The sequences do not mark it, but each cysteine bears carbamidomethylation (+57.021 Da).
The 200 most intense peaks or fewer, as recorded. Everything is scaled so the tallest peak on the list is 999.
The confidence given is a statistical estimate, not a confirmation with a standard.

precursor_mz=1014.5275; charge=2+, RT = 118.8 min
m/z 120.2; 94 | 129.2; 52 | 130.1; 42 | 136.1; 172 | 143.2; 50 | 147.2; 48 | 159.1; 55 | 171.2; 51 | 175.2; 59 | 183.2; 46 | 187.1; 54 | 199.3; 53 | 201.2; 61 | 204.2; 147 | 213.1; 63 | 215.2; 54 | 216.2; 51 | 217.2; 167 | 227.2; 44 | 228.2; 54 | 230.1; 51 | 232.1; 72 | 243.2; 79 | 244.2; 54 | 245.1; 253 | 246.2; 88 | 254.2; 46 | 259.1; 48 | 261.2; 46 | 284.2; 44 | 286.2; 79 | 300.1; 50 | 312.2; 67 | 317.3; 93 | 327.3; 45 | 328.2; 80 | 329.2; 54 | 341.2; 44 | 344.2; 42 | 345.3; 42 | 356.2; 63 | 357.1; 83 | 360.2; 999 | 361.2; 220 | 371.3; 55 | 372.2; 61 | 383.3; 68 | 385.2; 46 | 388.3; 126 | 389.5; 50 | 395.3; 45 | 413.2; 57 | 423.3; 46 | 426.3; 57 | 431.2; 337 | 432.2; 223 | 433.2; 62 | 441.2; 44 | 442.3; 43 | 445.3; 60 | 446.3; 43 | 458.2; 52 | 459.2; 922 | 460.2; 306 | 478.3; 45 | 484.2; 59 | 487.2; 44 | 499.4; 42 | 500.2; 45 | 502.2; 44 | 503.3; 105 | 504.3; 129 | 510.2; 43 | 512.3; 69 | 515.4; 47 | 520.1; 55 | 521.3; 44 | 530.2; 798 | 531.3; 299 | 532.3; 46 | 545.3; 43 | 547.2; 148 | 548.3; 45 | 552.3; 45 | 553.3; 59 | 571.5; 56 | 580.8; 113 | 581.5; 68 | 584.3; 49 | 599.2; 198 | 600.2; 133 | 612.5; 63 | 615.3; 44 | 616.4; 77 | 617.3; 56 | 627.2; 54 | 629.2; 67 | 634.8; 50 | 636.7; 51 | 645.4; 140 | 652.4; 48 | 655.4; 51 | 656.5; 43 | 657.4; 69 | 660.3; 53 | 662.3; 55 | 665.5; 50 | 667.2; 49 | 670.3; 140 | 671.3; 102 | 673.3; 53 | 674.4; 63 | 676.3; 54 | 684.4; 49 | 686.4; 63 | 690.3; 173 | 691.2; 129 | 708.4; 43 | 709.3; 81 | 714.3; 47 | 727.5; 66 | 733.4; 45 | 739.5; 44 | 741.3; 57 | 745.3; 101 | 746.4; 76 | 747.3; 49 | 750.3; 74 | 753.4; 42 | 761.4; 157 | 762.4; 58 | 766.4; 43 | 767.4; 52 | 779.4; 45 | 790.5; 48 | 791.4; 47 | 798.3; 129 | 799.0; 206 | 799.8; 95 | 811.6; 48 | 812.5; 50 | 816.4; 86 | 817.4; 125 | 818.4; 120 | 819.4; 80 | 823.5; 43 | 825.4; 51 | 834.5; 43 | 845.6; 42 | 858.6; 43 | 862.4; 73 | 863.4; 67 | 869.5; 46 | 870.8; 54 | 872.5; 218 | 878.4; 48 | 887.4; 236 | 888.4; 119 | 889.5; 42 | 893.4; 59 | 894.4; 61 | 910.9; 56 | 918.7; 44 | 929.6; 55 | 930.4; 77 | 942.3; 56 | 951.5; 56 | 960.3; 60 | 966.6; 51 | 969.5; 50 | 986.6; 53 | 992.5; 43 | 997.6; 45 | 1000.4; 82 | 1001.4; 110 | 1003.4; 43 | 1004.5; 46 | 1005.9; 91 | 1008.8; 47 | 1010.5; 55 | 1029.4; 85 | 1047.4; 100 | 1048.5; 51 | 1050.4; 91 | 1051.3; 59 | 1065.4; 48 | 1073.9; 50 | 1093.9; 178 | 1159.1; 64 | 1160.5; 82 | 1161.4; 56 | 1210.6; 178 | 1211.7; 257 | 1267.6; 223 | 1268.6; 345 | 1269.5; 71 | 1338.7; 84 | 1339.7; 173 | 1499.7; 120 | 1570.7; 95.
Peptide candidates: {"(+26.02)-FADVACAGPLLAAELDALGK": "fairly confident"}
Modifications: an acetaldehyde adduct on the N-terminus
Theoretical neutral mass: 2027.0398 Da
Bonds covered: 16 of 19
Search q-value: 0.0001
Order not fixed by the main ion series: F1-A2, P9-L11
Annotation: 120.2 [Imm-F]; 147.2 [y1]; 187.1 [y2-NH3]; 204.2 [y2]; 217.2 [a2]; 227.2 [b2-H2O]; 245.1 [b2]; 300.1 [y3-NH3]; 317.3 [y3]; 360.2 [b3]; 361.2 [b3+i]; 371.3 [y4-NH3]; 388.3 [y4]; 431.2 [a4]; 441.2 [b4-H2O]; 459.2 [b4]; 460.2 [b4+i]; 503.3 [y5]; 512.3 [b5-H2O]; 530.2 [b5]; 531.3 [b5+i]; 599.2 [y6-NH3]; 616.4 [y6]; 662.3 [a6]; 690.3 [b6]; 745.3 [y7]; 761.4 [b7]; 762.4 [b7+i]; 816.4 [y8]; 818.4 [b8]; 819.4 [b8+i]; 869.5 [y9-H2O]; 887.4 [y9]; 888.4 [y9+i]; 1010.5 [b10-H2O]; 1210.6 [y12]; 1267.6 [y13]; 1338.7 [y14]

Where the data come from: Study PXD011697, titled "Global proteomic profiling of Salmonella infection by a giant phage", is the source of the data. Sample source (organism): Salmonella phage SPN3US. Sample conditions: material: cells; medium: M9CA medium with glucose. Cleaved with trypsin. Run on Orbitrap Fusion Lumos. MS2 resolution: low (0.5 m/z tolerance).